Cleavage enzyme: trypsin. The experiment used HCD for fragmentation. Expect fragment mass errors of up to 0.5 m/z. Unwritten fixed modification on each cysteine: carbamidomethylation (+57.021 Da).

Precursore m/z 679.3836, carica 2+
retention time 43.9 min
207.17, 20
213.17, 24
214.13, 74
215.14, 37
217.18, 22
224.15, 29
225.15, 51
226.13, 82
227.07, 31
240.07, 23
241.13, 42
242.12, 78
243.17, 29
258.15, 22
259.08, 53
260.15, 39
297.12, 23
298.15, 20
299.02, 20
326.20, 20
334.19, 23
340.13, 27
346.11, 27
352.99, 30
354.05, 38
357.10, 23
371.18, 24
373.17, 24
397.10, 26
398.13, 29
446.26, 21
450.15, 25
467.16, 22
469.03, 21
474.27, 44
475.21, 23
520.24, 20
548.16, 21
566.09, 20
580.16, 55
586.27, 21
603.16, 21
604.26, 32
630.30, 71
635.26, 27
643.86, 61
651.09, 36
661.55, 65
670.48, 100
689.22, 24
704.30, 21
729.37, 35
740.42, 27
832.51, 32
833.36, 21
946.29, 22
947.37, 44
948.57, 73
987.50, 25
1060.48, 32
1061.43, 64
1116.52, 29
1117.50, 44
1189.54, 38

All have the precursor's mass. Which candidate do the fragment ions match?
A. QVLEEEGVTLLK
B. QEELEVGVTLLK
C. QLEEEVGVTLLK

C = QLEEEVGVTLLK. Matching b and y ions: 5 for A, 6 for B and 9 for C.

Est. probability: 99%
Assigned peaks: 260.15 (y2 +LK), 373.17 (y3 +L), 474.27 (y4 +T), 630.30 (y6 +GV), 729.37 (y7 +V), 987.50 (y9 +EE), 1116.52 (y10 +E), 242.12 (b2 +QL), 371.18 (b3 +E), 224.15 (b2-H2O), 225.15 (b2-NH3), 354.05 (b3-NH3), 214.13 (a2), 670.48 (precursor-H2O++)